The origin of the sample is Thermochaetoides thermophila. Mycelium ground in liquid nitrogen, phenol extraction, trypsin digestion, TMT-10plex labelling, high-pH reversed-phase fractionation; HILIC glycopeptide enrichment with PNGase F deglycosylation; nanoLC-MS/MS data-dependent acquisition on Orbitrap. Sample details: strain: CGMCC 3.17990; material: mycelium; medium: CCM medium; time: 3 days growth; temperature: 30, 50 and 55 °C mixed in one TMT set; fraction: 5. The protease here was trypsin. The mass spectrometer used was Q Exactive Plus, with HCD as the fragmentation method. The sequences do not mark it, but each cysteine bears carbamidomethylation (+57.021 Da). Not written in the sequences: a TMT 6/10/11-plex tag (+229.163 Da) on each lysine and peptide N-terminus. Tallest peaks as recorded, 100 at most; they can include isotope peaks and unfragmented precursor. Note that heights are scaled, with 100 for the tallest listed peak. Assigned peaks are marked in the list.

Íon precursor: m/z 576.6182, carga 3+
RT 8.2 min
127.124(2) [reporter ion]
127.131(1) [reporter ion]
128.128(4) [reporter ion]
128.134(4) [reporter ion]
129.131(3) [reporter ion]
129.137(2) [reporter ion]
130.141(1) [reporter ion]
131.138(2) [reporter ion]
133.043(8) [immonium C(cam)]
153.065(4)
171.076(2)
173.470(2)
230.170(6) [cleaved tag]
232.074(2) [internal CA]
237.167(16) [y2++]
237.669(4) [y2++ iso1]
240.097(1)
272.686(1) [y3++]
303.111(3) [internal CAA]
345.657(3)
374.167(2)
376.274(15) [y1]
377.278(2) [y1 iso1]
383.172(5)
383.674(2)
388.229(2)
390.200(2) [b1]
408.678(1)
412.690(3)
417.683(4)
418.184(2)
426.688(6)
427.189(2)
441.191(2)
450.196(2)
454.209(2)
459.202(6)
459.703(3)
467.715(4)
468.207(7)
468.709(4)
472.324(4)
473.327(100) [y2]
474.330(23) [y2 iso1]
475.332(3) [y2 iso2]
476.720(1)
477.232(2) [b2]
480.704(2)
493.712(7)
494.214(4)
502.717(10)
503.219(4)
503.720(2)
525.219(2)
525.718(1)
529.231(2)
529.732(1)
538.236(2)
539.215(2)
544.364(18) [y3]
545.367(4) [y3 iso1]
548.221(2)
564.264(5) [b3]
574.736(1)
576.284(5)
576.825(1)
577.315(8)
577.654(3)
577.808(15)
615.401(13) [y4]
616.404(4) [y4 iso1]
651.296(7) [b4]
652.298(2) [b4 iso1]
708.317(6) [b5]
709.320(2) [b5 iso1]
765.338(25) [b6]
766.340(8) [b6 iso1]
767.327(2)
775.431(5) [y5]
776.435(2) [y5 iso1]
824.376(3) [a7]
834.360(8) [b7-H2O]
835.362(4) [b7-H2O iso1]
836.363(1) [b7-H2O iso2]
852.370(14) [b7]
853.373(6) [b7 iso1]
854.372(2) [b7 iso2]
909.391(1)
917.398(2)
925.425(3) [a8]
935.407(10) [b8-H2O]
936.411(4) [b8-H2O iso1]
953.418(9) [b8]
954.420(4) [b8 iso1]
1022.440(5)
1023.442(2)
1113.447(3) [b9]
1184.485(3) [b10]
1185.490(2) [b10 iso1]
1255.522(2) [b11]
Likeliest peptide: CSSSGGSTCAAPK - 99%
Modifications: only the fixed ones
Formula: C63[13C]8H120N18[15N]2O25S2
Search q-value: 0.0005
Protein: SH3b domain-containing protein (CTHT_0004310, G0RZV2)
Protein's organism: Chaetomium thermophilum
Precursor neutral mass: 1726.833 Da
Order not fixed by the main ion series: none